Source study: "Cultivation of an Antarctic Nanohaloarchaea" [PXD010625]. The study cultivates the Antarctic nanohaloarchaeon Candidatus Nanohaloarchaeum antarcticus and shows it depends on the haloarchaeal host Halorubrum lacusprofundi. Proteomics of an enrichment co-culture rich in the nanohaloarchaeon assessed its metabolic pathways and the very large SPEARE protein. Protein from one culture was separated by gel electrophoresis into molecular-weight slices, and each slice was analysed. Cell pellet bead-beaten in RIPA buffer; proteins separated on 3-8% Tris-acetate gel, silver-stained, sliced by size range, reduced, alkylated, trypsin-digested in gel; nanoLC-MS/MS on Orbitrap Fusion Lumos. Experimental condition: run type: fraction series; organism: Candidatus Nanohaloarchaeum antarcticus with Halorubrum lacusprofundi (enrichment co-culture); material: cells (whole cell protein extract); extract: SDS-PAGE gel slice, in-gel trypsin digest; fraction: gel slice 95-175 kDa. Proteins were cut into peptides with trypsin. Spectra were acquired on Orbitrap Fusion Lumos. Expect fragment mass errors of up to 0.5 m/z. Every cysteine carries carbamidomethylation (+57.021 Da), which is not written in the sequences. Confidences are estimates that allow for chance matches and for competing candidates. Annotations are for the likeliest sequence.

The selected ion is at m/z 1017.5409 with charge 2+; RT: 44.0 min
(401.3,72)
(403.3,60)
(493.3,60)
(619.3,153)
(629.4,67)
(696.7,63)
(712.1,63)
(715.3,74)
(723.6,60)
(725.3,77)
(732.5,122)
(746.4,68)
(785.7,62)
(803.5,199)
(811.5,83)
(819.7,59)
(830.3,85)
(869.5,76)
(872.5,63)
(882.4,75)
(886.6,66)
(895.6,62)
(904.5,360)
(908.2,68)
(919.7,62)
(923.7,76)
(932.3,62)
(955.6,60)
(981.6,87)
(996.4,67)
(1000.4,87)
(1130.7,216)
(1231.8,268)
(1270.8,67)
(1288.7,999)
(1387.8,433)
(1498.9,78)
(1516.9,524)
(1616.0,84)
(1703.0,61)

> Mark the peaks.
619.3 (y_6+), 732.5 (y_7+), 1288.7 (y_13+), 1387.8 (y_14+), 1516.9 (y_15+), 1616.0 (y_16+), 1703.0 (y_17+), 895.6 (y_18++), 746.4 (b_7+), 1270.8 (y_13-H2O+), 1498.9 (y_15-H2O+), 401.3 (b_4-H2O+), 629.4 (b_6-H2O+), 803.5 (y_8+ or b_8+), 904.5 (b_9+ or y_9+), 1130.7 (y_11+ or b_11+), 1231.8 (y_12+ or b_12+)

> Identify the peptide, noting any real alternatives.
MLSSVEVGTLITALGCGIGR, probability 99%

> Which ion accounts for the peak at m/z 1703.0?
The ion at m/z 1703.0 is y_17+, corresponding to the last 17 residues (SVEVGTLITALGCGIGR), charge 1+.